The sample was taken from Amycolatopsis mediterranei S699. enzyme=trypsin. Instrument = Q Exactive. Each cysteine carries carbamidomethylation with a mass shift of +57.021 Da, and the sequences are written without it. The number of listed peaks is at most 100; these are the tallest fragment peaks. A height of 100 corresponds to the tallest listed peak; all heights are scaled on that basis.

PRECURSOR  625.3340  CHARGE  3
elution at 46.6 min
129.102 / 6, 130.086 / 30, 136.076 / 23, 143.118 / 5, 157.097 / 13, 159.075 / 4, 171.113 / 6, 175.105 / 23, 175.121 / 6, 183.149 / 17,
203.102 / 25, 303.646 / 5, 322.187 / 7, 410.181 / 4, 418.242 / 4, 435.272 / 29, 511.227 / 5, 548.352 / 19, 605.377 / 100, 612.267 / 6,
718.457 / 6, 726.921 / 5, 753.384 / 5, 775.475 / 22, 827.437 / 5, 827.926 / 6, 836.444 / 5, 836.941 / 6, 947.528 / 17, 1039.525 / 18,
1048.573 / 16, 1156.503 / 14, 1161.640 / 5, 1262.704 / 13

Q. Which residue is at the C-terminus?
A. The residue is arginine (R).

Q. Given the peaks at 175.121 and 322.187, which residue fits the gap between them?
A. Subtraction gives 147.066, which matches the residue mass of phenylalanine (F) (147.068).

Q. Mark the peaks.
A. y5 at 605.38 | y3 at 435.27 | b2 at 203.10 | a2 at 175.11 | y7 at 775.48 | y4 at 548.35 | y9 at 947.53 | y10 at 1048.57 | b12 at 1156.50 | y12 at 1262.70 | y2 at 322.19 | y1 at 175.12 | y16^2+i at 836.94 | b6 at 612.27 | GL internal at 171.11 | y6 at 718.46 | y16-17^2 at 827.93 | GL-28 internal at 143.12 | y16^2 at 836.44 | y11 at 1161.64 | y16-18^2 at 827.44 | y3-17 at 418.24 | TG internal at 159.08

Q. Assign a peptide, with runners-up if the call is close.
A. TTSNAHTLTGDGLGIIFR (99%)

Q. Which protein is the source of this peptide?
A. Succinate dehydrogenase flavoprotein subunit (sdhA, A0A9R0U6C3), residues 212 to 229.